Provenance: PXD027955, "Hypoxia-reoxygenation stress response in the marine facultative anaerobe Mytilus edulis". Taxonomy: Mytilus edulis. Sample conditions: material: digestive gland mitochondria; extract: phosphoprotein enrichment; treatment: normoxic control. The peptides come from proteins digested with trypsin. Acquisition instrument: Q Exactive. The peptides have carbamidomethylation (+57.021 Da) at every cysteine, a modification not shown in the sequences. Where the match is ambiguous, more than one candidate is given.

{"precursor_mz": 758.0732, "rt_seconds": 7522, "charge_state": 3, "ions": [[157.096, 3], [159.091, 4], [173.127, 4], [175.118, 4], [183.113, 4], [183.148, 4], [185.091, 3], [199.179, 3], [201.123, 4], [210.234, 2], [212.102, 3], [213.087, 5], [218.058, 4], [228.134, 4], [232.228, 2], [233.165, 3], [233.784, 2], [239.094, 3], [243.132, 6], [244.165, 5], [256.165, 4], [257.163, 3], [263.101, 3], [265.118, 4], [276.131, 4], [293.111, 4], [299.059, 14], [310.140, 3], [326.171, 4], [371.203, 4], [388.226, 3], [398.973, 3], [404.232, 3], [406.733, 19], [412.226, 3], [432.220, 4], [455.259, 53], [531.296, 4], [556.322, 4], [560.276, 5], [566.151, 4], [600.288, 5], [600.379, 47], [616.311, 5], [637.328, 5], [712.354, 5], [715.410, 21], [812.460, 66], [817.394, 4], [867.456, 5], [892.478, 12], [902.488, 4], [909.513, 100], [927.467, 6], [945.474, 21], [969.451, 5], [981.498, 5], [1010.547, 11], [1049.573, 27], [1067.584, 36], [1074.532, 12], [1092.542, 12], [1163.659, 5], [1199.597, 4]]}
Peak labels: 175.118 is y1, 388.226 is y3, 600.379 is y5, 715.410 is y6, 812.460 is y7, 406.733 is y7^2, 909.513 is y8, 455.259 is y8^2, 1010.547 is y9, 1067.584 is y10, 157.096 is b2, 256.165 is b3, 531.296 is b6, 945.474 is b12, 1092.542 is b13, 257.163 is y2-17, 371.203 is y3-17, 892.478 is y8-17, 1049.573 is y10-18, 927.467 is b12-18, 1074.532 is b13-18, 185.091 is internal PD-28, 213.087 is internal PD, 228.134 is internal GVA, 276.131 is internal AGF, 310.140 is internal PPD, 326.171 is internal PDL
Match: VGVAGFAGATGGFIGTPPDLVNVR
How sure: confident, 99%
Close rivals: none
Elemental formula: C103H162N28O30
Explained intensity: 76%
Bond coverage: 13 of 23
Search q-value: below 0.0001
Source protein: Protein HID1,Mitochondrial dicarboxylate carrier,Mitochondrial dicarboxylate transporter (MEDL_43904, A0A8S3TBQ1)
Stretches of unproven order: V1-G2, A4-F6, A7-G12, L20-V21, N22-V23